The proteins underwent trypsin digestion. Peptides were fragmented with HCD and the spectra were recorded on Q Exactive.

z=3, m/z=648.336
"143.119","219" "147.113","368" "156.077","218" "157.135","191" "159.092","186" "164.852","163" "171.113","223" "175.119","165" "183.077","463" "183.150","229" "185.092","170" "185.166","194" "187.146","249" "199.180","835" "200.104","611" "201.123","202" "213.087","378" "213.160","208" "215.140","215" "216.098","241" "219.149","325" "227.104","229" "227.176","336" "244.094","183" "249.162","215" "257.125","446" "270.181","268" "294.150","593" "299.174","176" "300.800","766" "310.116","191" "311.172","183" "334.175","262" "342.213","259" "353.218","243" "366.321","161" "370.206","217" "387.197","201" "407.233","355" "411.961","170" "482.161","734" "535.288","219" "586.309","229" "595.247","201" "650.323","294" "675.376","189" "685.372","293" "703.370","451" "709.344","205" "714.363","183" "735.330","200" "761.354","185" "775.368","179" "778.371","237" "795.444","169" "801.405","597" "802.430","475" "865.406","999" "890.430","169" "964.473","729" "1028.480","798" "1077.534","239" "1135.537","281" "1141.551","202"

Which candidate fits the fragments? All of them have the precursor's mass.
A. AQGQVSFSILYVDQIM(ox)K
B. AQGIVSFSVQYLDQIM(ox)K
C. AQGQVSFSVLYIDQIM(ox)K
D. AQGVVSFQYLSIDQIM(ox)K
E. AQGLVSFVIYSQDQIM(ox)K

Answer: E (AQGLVSFVIYSQDQIM(ox)K). Compare the matched b and y ions: 7 for A, 9 for B, 7 for C, 7 for D and 13 for E.

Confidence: 99%
Interpreted peaks: 147.113 -> y1, 183.077 -> b2-NH3, 200.104 -> b2, 257.125 -> b3, 270.181 -> int. GLV, 294.150 -> y2, 299.174 -> int. QGL, 334.175 -> int. VSF, 342.213 -> a4, 370.206 -> b4, 407.233 -> y3, 535.288 -> y4, 650.323 -> y5, 685.372 -> b7-H2O, 703.370 -> b7, 761.354 -> y6-NH3, 778.371 -> y6, 865.406 -> y7, 964.473 -> y8-CH4SO, 1028.480 -> y8, 1141.551 -> y9